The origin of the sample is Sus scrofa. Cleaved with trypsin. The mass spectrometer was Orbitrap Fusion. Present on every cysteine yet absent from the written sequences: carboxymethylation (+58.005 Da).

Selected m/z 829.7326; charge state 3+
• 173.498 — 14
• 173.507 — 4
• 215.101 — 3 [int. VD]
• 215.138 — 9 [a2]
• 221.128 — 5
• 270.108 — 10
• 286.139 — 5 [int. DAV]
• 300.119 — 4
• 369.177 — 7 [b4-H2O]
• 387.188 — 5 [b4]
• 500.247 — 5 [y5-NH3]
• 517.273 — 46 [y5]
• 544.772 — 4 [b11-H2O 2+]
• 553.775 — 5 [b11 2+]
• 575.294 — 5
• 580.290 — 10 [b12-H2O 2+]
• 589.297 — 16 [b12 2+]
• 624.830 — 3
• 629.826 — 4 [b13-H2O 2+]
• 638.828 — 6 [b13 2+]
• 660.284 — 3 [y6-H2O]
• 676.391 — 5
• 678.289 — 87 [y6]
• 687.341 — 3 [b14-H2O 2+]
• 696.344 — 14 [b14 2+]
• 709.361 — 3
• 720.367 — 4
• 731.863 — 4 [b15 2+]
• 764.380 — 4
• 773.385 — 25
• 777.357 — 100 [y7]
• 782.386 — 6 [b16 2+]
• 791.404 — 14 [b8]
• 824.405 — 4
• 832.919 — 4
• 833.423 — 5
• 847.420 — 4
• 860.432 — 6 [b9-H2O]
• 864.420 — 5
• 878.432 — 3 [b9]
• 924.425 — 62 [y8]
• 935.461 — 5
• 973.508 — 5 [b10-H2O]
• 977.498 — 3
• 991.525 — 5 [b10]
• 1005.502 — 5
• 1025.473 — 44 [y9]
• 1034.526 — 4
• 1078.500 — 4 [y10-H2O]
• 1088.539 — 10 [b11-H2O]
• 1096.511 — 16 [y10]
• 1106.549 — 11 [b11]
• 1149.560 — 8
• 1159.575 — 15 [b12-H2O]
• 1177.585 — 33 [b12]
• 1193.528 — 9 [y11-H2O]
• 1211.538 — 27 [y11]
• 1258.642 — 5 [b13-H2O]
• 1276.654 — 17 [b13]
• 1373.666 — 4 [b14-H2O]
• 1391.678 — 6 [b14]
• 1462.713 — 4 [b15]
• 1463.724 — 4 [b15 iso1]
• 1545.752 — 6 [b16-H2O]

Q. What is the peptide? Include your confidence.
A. ELGSPHGISLDAVDATFVCPGTSR
Estimated probability: 99%

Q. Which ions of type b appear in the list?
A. b4, b8, b9, b10, b11, b12, b13, b14, b15 and b16.